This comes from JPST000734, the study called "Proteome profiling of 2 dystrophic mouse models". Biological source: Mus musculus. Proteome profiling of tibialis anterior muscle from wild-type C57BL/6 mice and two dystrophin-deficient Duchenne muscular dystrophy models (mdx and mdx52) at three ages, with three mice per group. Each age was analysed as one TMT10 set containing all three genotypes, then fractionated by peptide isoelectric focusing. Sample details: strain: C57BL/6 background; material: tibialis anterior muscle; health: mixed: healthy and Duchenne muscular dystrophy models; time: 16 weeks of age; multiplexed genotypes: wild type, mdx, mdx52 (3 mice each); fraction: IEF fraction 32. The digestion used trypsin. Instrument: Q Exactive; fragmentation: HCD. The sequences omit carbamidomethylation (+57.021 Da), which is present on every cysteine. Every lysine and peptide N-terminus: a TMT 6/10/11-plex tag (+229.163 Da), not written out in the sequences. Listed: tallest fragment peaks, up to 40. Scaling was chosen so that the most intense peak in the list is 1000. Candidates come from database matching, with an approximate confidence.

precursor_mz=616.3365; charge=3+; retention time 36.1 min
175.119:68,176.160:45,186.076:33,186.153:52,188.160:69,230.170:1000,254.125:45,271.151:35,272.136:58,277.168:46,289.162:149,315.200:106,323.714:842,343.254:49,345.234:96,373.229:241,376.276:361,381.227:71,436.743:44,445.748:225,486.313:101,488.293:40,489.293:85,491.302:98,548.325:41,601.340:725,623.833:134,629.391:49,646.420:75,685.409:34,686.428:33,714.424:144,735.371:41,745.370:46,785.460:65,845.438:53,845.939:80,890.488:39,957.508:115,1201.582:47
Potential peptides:
  E[Methyl]LDIAGDEDNRK 90%
Modified residues: methylation on E1
Elemental formula: C72[13C]8H133N19[15N]2O28
Mass error: +2.1 ppm
Matched intensity: 80%
Source protein: SH3 domain-binding glutamic acid-rich protein (Sh3bgr, Q9WUZ7)
Neutral mass: 1845.988 Da
Annotated peaks:
m/z 230.170: tag ion
m/z 323.714: y_3²⁺
m/z 601.340: b_3
m/z 376.276: y_1
m/z 373.229: b_1
m/z 445.748: y_5²⁺
m/z 714.424: b_4
m/z 623.833: y_9²⁺
m/z 957.508: b_7
m/z 315.200: y_3-NH3²⁺
m/z 486.313: b_2
m/z 345.234: a_1
m/z 646.420: y_3
m/z 381.227: y_4²⁺
m/z 785.460: b_5
m/z 629.391: y_3-NH3
m/z 1201.582: b_9
m/z 436.743: y_5-H2O²⁺
m/z 890.488: y_5
m/z 271.151: internal NR
m/z 686.428: a_4